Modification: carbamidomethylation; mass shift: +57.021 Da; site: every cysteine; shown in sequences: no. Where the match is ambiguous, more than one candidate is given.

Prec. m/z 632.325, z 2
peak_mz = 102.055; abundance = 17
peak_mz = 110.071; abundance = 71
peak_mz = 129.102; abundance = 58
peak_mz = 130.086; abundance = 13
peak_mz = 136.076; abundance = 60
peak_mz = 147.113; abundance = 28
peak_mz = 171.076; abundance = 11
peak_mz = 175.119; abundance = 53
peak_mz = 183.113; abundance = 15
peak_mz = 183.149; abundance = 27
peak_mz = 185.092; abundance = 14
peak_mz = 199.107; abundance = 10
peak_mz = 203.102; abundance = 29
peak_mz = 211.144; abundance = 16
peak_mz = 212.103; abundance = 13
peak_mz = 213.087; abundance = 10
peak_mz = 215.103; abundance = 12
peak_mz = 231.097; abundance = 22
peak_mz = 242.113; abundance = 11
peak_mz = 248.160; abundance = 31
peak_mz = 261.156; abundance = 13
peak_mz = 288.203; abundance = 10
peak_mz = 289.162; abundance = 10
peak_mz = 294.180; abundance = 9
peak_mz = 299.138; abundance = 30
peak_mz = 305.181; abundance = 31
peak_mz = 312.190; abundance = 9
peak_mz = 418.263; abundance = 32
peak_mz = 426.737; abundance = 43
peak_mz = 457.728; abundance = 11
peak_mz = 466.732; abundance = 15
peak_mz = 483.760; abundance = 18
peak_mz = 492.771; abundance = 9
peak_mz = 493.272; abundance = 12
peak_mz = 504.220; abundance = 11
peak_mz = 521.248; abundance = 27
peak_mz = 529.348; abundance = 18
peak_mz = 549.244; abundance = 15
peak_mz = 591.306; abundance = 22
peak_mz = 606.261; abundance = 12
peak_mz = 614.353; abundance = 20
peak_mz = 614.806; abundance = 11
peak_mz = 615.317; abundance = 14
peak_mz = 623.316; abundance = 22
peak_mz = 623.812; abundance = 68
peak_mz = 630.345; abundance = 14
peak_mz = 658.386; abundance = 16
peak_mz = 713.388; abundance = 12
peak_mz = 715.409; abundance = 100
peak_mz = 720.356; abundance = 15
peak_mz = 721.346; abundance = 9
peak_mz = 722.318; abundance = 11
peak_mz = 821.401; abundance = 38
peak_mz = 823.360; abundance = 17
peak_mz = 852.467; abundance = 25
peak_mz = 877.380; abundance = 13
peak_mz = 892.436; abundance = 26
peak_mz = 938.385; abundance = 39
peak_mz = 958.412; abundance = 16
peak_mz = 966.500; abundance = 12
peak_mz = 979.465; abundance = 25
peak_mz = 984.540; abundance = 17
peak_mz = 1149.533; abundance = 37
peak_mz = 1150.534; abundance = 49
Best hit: [-17.0265]-QSVNHGEAAVIR (0.99)
Chemical formula: C53H86N18O18
Monoisotopic mass: 1262.6367 Da
Cleavages seen: 8 of 11
Peak identities:
mz,ion
715.409,y7
110.071,imm. H
623.812,prec-NH3²⁺
175.119,y1
426.737,y8²⁺
521.248,a5
852.467,y8
623.316,prec-H2O²⁺
483.760,y9²⁺
529.348,y5
102.055,imm. E
658.386,y6
549.244,b5
877.380,b9
606.261,b6
966.500,y9
171.076,a2
288.203,y2

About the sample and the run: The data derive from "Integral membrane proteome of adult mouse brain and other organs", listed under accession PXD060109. The biological material was derived from Mus musculus. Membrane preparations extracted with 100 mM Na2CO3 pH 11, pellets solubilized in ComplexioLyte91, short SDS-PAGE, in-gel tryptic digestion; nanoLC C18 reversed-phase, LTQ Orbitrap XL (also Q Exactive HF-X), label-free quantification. Sample details: genotype: wild type; material: forebrain; extract: integral membrane fraction (carbonate-extracted); time: adult. The protease here was trypsin.